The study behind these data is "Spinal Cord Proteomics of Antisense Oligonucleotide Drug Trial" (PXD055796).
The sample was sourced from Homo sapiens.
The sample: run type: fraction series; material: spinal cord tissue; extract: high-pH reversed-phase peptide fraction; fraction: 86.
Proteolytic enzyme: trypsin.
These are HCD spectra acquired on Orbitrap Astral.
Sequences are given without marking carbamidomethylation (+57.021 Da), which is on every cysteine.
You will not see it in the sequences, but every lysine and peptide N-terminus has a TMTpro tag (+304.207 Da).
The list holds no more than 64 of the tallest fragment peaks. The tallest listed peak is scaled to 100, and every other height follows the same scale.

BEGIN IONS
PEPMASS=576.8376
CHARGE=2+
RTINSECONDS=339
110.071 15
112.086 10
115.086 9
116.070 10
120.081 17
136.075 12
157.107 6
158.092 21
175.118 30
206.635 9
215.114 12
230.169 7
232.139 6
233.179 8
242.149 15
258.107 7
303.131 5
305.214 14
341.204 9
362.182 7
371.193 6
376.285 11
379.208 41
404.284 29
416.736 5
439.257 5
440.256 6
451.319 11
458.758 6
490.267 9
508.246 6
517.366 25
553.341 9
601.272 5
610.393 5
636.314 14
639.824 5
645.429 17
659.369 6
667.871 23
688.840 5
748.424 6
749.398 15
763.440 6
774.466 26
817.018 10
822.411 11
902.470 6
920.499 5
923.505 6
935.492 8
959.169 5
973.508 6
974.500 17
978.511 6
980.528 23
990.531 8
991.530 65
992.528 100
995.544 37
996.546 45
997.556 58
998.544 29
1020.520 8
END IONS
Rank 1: VLQEFGR
Estimated probability: 99%
Modified residues: only the fixed ones
Molecular formula: C46[13C]7H86N12[15N]2O14
Precursor error: -1.5 ppm
Matched intensity: 32%
Bonds covered: 6 of 6
Source protein: Dehydrogenase/reductase SDR family member 7 (DHRS7, Q9Y394)
Observed mass: 1151.661 Da
Cleavage: one end was not made by the enzyme
Marked peaks: 175.118 is y_1+, 232.139 is y_2+, 379.208 is y_3+, 508.246 is y_4+, 636.314 is y_5+, 749.398 is y_6+, 404.284 is b_1+, 517.366 is b_2+, 645.429 is b_3+, 774.466 is b_4+, 157.107 is y_1-H2O+, 158.092 is y_1-NH3+, 215.114 is y_2-NH3+, 362.182 is y_3-NH3+, 376.285 is a_1+, 371.193 is int(LQE), 112.086 is R-NH3 immonium, 120.081 is F immonium, 305.214 is whole tag